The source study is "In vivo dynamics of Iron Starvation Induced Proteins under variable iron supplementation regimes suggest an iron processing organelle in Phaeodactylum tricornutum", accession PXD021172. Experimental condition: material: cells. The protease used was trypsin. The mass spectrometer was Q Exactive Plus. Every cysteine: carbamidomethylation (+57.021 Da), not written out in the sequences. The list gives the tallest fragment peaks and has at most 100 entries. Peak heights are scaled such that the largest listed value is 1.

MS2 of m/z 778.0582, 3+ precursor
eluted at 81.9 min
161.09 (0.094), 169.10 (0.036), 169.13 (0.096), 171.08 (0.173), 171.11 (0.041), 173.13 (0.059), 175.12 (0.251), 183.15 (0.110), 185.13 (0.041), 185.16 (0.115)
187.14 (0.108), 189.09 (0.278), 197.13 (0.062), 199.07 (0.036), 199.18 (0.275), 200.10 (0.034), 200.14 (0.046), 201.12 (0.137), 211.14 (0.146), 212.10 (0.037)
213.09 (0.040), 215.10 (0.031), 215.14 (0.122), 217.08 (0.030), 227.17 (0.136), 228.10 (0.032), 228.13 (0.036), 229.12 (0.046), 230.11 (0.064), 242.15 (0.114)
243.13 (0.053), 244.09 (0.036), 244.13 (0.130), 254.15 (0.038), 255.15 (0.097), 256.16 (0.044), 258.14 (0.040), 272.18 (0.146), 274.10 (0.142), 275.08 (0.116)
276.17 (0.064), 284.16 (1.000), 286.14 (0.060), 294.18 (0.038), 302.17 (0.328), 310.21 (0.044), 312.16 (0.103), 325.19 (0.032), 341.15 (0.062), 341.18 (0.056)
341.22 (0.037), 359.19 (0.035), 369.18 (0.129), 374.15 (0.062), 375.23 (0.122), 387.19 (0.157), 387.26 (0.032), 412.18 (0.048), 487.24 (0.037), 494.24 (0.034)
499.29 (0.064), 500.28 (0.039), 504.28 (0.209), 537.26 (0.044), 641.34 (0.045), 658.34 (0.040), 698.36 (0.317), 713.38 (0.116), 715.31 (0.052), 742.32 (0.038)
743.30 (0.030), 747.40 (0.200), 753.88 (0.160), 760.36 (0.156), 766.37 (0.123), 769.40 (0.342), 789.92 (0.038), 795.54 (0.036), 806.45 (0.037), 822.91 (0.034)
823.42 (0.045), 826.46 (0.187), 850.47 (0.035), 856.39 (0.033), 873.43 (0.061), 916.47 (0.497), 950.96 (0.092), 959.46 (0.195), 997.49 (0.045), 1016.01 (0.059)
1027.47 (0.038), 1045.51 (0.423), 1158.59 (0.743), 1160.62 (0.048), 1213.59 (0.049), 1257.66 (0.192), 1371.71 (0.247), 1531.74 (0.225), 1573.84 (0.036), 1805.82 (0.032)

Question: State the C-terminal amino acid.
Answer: Residue: arginine (R).

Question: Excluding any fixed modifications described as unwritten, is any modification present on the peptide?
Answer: Modifications to report: none.

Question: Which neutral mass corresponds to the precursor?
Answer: A neutral mass of 2331.153 Da follows from (m/z − 1.00728) × 3.

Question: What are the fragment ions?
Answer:
175.12,y1 +R
276.17,y2 +T
375.23,y3 +V
504.28,y4 +E
641.34,y5 +H
698.36,y6 +G
769.40,y7 +A
916.47,y8 +F
1045.51,y9 +E
1158.59,y10 +L
1257.66,y11 +V
1371.71,y12 +N
1531.74,y13 +C
766.37,y13^2
822.91,y14^2 +L
873.43,y15^2 +T
959.46,y17^2 +GD
1016.01,y18^2 +I
189.09,b2 +ST
302.17,b3 +I
244.13,y4-NH3^2
171.08,b2-H2O
284.16,b3-H2O
161.09,a2
171.11,IG internal
173.13,VT-CO internal
187.14,TI-CO internal
197.13,TI-H2O internal
199.07,DT-H2O internal
199.18,II-CO internal
201.12,VT internal
215.14,TI internal
217.08,DT internal
227.17,II internal
229.12,EV internal
243.13,LE internal
274.10,GDT internal
275.08,CN internal
286.14,IGD internal
374.15,CNV internal
387.19,IGDT internal
487.24,LCNV internal

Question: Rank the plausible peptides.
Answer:
1. STIIGDTLCNVLEFAGHEVTR, probability 99%

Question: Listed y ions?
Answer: y1, y2, y3, y4, y5, y6, y7, y8, y9, y10, y11, y12, y13, y14, y15, y17 and y18.

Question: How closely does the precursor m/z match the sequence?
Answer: Referenced to the computed m/z of 778.0582, the error is -0.1 ppm.

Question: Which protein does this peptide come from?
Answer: arginine--tRNA ligase (PHATRDRAFT_36013, B7G052), residues 114 to 134.